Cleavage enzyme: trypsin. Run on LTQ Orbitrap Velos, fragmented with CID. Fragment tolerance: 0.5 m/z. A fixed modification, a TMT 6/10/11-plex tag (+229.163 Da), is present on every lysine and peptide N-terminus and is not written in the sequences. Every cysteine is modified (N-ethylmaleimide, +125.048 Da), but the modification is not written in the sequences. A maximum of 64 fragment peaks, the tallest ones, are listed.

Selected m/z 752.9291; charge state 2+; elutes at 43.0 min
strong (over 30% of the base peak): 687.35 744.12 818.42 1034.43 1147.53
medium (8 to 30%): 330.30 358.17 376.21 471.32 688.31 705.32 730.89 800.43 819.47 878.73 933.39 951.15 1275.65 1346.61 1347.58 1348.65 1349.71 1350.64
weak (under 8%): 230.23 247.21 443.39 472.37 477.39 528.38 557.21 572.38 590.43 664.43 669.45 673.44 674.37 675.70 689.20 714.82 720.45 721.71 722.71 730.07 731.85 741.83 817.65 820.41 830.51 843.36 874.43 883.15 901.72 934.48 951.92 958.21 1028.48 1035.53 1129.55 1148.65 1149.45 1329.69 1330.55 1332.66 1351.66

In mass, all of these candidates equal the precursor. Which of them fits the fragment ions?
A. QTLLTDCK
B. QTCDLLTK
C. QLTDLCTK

Answer: C

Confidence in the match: 99%
Assigned peaks: 687.35 -> b4 | 818.42 -> y4 | 1147.53 -> y7 | 744.12 -> p-H2O++ | 1034.43 -> y6 | 358.17 -> b1 | 933.39 -> y5 | 705.32 -> y3 | 471.32 -> b2 | 800.43 -> b5 | 819.47 -> y4 isotope | 330.30 -> a1 | 376.21 -> y1 | 572.38 -> b3 | 1028.48 -> b6 | 477.39 -> y2 | 1148.65 -> y7 isotope | 443.39 -> a2 | 1035.53 -> y6 isotope | 669.45 -> b4-H2O | 934.48 -> y5 isotope | 472.37 -> b2 isotope